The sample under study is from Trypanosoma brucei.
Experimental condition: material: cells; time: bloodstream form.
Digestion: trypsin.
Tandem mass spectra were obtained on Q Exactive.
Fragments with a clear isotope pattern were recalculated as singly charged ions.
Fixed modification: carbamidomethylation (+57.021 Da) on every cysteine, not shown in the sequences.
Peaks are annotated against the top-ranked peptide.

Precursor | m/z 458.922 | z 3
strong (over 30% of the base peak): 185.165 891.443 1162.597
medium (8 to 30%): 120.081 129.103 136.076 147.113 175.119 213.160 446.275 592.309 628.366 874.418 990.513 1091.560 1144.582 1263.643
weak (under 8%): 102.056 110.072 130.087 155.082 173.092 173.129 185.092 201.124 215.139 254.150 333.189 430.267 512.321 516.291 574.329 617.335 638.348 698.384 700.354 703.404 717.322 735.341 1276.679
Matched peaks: 175.119 y1 +R, 891.443 y7, 990.513 y8 +V, 1091.560 y9 +T, 1162.597 y10 +A, 638.348 y11(2+) +I, 213.160 b2 +VI, 874.418 y7-17, 1144.582 y10-18, 592.309 b11-17(2+), 185.165 a2, 155.082 int. PG, 173.092 int. AT, 173.129 int. TV-28, 201.124 int. TV, 254.150 int. VPG, 102.056 imm E, 136.076 imm Y
Sequence: VIATVPGNEYRR
Assignment confidence: firm, 99%
Lower-ranked matches: n/a
PTMs: none
Calculated mass: 1373.7415 Da
Explained intensity: 69%
Bonds covered: 6 of 11
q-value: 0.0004
From protein: Vesicle-associated membrane protein, putative (Tb05.6E7.260, Q57UB0)
Species: Trypanosoma brucei
Measured neutral mass: 1373.744 Da
Order not fixed by the main ion series: P6-R11